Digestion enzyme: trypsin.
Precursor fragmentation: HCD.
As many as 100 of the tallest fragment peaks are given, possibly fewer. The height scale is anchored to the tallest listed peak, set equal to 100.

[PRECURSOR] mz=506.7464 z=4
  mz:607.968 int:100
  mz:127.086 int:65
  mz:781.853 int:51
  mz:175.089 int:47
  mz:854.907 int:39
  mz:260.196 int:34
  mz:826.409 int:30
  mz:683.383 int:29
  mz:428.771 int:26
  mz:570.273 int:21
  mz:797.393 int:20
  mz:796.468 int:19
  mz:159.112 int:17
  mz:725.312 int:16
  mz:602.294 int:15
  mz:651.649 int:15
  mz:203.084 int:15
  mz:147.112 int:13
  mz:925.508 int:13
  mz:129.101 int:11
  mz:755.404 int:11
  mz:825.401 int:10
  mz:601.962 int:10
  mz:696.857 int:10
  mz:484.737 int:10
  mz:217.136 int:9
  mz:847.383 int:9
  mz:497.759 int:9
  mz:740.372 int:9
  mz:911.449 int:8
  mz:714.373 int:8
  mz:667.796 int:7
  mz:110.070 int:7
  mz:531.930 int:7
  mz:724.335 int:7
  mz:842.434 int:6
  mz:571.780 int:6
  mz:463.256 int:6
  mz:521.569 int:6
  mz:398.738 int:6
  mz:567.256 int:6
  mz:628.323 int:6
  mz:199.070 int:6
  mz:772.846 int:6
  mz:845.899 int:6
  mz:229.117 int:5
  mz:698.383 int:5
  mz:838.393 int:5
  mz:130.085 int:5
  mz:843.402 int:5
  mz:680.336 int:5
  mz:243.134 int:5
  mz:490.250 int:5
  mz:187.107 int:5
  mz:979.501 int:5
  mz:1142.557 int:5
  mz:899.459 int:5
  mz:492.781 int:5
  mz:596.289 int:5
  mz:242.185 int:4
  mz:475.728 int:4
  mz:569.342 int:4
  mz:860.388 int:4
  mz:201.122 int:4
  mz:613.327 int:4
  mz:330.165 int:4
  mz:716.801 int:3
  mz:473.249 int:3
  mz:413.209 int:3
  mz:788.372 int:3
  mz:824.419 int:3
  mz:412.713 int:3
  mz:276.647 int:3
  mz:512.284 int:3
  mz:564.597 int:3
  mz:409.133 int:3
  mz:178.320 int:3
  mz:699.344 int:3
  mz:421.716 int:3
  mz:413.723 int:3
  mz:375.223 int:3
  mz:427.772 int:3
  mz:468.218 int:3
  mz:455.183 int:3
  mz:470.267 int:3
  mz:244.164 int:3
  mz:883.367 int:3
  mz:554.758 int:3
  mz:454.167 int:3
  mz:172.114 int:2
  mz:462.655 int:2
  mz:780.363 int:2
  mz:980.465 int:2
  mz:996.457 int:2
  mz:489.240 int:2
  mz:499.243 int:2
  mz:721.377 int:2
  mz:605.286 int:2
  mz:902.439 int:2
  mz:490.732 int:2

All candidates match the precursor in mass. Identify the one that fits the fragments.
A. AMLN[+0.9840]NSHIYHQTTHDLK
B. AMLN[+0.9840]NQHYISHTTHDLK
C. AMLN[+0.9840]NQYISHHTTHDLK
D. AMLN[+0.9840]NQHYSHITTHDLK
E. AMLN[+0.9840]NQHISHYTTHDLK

A, which is AMLN[+0.9840]NSHIYHQTTHDLK.

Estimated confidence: probable, 90%
Other contenders: AMLNN[+0.9840]SHIYHQTTHDLK (unlikely, 5%)
Peak annotations under the best match: 147.112 [y1+] | 260.196 [y2+] | 375.223 [y3+] | 512.284 [y4+] | 613.327 [y5+] | 714.373 [y6+] | 842.434 [y7+] | 421.716 [y7++] | 979.501 [y8+] | 490.250 [y8++] | 1142.557 [y9+] | 571.780 [y9++] | 628.323 [y10++] | 696.857 [y11++] | 740.372 [y12++] | 797.393 [y13++] | 531.930 [y13+++] | 854.907 [y14++] | 570.273 [y14+++] | 911.449 [y15++] | 607.968 [y15+++] | 651.649 [y16+++] | 203.084 [b2+] | 129.101 [y1-H2O+] | 130.085 [y1-NH3+] | 242.185 [y2-H2O+] | 824.419 [y7-H2O+] | 825.401 [y7-NH3+] | 412.713 [y7-H2O++] | 413.209 [y7-NH3++] | 788.372 [y13-H2O++] | 845.899 [y14-H2O++] | 902.439 [y15-H2O++] | 175.089 [a2+] | 201.122 [internal-LN[+0.9840]-CO] | 229.117 [internal-LN[+0.9840]] | 454.167 [internal-N[+0.9840]NSH] | 468.218 [internal-HQTT] | 110.070 [imm H]